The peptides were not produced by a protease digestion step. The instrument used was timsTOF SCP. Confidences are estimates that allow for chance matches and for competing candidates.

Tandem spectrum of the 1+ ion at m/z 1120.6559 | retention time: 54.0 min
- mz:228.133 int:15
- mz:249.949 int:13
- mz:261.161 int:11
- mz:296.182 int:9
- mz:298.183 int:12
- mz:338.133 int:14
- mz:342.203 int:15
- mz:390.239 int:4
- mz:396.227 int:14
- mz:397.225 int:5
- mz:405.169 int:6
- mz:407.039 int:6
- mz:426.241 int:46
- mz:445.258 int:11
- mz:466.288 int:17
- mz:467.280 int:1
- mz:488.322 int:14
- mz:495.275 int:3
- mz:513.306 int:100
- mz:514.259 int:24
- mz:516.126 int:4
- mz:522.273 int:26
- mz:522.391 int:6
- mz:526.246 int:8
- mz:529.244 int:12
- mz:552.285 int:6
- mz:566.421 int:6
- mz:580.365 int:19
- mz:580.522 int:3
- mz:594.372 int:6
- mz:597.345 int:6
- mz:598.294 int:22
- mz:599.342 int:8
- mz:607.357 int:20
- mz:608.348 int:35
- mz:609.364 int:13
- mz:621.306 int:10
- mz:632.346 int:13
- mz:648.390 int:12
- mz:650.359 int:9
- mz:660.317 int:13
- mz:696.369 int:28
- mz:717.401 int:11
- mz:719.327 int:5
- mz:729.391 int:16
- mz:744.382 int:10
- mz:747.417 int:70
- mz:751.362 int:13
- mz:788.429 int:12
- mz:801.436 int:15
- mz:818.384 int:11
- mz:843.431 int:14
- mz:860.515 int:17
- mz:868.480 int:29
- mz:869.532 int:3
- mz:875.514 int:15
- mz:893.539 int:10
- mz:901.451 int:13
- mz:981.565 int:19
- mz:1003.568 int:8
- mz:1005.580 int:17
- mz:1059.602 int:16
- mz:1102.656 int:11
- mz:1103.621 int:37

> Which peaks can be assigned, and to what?
- y2-H2O, 228.133
- b2, 261.161
- int(PGLQ), 396.227
- int(PGLQ) isotope, 397.225
- int(LPHP), 445.258
- y5, 513.306
- a5, 580.365
- b5, 608.348
- y6, 650.359
- y7, 747.417
- y8, 860.515
- b8, 875.514
- b9, 1003.568
- parent-H2O, 1102.656
- parent-NH3, 1103.621

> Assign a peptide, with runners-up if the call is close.
FLLPHPGLQV - 99%